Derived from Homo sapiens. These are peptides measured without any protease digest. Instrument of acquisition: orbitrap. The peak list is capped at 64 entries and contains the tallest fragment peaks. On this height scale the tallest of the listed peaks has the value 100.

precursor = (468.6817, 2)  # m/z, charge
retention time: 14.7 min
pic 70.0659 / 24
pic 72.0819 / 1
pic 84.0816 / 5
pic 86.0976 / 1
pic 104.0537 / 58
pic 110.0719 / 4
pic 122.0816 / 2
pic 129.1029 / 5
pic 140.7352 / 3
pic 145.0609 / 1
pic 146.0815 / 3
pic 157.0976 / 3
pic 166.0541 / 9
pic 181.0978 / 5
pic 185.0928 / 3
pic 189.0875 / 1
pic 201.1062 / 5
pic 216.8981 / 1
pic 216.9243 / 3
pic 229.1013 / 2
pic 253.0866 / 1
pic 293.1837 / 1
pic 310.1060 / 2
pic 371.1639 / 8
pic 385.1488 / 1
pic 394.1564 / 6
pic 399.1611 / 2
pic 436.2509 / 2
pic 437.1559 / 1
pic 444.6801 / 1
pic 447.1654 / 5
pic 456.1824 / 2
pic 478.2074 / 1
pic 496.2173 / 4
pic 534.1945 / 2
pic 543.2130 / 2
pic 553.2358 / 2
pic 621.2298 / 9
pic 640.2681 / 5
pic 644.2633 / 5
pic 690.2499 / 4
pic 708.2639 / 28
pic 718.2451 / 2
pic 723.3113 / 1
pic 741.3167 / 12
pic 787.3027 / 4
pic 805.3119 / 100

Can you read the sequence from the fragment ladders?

Precursor record: m/z 468.6817 | charge 2+ | neutral mass 935.349 Da.

The y series goes from the C-terminus, and its starting value is water plus a proton (19.018):
y1 166.0541: +147.0363 = M(+15.99)
y2 253.0866: +87.0325 = S
y3 310.1060: +57.0194 = G
y4 447.1654: +137.0594 = H
y5 534.1945: +87.0291 = S
y6 621.2298: +87.0353 = S
y7 708.2639: +87.0341 = S
y8 805.3119: +97.0480 = P
MH+ minus the last y ion: 131.04 = M

Assigned peptide MPSSSHGSM[+15.9949], theoretical mass 935.348 Da.

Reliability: confident
Marked peaks: 166.0541 = y1 | 253.0866 = y2 | 310.1060 = y3 | 447.1654 = y4 | 534.1945 = y5 | 621.2298 = y6 | 708.2639 = y7 | 805.3119 = y8 | 229.1013 = b2 | 189.0875 = y2-CH4SO | 644.2633 = y7-CH4SO | 690.2499 = y7-H2O | 741.3167 = y8-CH4SO | 787.3027 = y8-H2O | 394.1564 = y8-H2O 2+ | 385.1488 = b4-H2O | 201.1062 = a2 | 145.0609 = internal GS | 157.0976 = internal PS-CO | 185.0928 = internal PS | 399.1611 = internal SSSH | 496.2173 = internal PSSSH | 553.2358 = internal PSSSHG | 70.0659 = immonium P | 104.0537 = immonium M | 110.0719 = immonium H